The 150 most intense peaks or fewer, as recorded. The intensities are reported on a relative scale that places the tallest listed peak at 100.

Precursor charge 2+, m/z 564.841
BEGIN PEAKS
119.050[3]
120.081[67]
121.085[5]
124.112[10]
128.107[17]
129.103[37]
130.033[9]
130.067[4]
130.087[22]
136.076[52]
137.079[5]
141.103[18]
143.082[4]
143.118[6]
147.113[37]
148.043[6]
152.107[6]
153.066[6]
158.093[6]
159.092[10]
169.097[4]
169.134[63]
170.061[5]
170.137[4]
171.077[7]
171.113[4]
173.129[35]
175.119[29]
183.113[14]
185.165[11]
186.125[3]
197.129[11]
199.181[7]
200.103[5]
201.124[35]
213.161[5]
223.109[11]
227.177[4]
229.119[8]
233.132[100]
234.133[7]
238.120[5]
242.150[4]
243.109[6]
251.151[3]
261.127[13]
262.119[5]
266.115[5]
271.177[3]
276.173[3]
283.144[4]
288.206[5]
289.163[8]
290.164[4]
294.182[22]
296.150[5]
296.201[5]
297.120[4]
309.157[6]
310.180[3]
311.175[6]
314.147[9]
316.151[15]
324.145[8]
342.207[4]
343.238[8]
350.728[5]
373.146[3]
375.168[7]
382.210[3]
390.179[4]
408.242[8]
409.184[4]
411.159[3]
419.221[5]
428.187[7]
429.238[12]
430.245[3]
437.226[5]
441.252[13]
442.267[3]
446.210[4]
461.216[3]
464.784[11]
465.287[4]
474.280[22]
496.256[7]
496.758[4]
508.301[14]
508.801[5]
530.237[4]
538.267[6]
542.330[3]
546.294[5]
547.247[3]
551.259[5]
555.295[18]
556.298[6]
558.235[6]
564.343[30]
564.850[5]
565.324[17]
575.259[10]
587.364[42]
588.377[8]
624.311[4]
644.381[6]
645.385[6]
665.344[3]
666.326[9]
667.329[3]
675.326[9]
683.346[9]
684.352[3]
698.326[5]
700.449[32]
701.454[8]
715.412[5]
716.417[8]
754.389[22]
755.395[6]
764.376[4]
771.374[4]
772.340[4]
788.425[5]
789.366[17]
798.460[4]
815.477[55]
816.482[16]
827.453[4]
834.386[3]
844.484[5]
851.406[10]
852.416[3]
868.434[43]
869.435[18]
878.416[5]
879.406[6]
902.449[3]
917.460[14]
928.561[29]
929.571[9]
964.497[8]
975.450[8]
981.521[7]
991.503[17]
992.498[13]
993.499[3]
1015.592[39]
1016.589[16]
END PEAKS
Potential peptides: {"ISLDILK[Carbamidomethyl]NR": "90%"}
PTMs: carbamidomethylation on K7
Chemical formula: C49H89N15O15
Intensity explained: 30%
Bonds covered: 8 of 8
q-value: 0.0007
Measured neutral mass: 1127.667 Da
Residues whose order the peaks leave open: none
Peak assignments: y1-NH3 158.093, a2 173.129, y1 175.119, b2-H2O 183.113, b2 201.124, y2 289.163, y2 isotope 290.164, y4(2+) 294.182, b3-H2O 296.201, SLD internal 316.151, y5(2+) 350.728, y6(2+) 408.242, b4 429.238, b4 isotope 430.245, y7(2+) 464.784, y7(2+) isotope 465.287, y3 474.280, y8(2+) 508.301, y8(2+) isotope 508.801, y4 587.364, y5 700.449, y5 isotope 701.454, y6 815.477, y6 isotope 816.482, y7 928.561, y7 isotope 929.571, y8 1015.592, y8 isotope 1016.589

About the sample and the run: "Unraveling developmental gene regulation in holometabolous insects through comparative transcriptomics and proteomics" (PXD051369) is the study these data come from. organism=Bombyx mori. Experimental condition: material: whole animal; time: pupa, day 3 post-pupation; stage: pupa. The digest was prepared with trypsin. Spectra were recorded on Orbitrap Exploris 480 using HCD fragmentation.